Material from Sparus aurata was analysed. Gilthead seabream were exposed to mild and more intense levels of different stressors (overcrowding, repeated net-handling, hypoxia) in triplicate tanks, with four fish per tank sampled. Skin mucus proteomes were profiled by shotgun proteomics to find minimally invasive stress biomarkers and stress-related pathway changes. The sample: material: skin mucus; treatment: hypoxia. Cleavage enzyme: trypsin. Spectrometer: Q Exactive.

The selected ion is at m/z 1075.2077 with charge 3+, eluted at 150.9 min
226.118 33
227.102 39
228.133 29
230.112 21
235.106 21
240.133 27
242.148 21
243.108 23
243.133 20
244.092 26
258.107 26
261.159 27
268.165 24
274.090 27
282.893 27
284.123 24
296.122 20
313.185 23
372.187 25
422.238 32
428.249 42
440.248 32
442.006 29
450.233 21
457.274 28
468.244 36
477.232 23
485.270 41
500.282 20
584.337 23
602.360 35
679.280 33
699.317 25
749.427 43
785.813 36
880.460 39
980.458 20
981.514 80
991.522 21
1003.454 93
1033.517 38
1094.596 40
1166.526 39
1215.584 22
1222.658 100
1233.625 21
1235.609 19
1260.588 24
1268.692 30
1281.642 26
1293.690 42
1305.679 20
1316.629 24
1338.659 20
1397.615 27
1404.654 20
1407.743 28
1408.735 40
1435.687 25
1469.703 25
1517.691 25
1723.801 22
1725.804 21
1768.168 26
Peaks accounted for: 240.133 is b3-H2O; 242.148 is internal-GAL; 243.108 is internal-NAG; 313.185 is internal-AGAL; 372.187 is b4; 428.249 is internal-NIVT; 457.274 is a5; 468.244 is b5-NH3; 485.270 is b5; 584.337 is b6; 602.360 is y5; 749.427 is y6; 880.460 is y7; 981.514 is y8; 1094.596 is y9; 1215.584 is b12; 1222.658 is y11; 1293.690 is y12; 1316.629 is b13; 1407.743 is y13; 1408.735 is y13 isotope
Call: SLGNIVTGTDEQTQC(cam)VLNAGALTMFSNLLR
Confidence: good
Competing matches: none found
Mods: carbamidomethylation on C15
Mass error: -0.0 ppm
Intensity explained: 40%
Bonds covered: 13 of 29
Order taken from the database: S1-N4, T7-Q12, Q14-L17, G20-A21, S26-R30